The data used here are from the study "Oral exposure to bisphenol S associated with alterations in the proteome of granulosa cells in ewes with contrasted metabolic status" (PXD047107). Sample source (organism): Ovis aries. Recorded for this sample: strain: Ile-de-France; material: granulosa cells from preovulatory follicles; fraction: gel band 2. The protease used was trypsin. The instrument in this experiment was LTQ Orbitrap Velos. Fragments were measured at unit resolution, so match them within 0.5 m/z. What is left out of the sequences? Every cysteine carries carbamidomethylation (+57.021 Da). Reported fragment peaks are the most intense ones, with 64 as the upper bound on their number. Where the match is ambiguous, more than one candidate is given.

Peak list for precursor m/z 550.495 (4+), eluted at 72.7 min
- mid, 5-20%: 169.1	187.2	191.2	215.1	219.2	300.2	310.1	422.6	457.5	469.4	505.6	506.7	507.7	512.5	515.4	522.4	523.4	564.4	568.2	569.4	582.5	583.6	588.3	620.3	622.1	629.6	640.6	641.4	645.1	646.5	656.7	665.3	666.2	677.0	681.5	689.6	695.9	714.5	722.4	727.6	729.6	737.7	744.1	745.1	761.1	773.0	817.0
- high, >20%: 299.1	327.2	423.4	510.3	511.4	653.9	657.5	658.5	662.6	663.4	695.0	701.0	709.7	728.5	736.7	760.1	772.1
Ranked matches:
* VDDHTLTSSNTDFAFSLYK plus a calcium ion in place of two protons (+37.947 Da), site not determined (prob. 0.90)
Species: Ovis aries
Fragment matches: 187.2 [a(2)], 215.1 [b(2)], 310.1 [y(2)], 423.4 [y(3)], 510.3 [y(4)], 511.4 [y(4) isotope], 657.5 [y(5)], 658.5 [y(5) isotope], 662.6 [y(17)^3+ or b(12)^2+], 666.2 [y(11)^2+], 681.5 [b(6)], 701.0 [y(18)^3+], 709.7 [y(12)^2+], 728.5 [y(6)], 729.6 [y(6) isotope], 736.7 [b(13)^2+], 760.1 [y(13)^2+], 772.1 [b(14)^2+]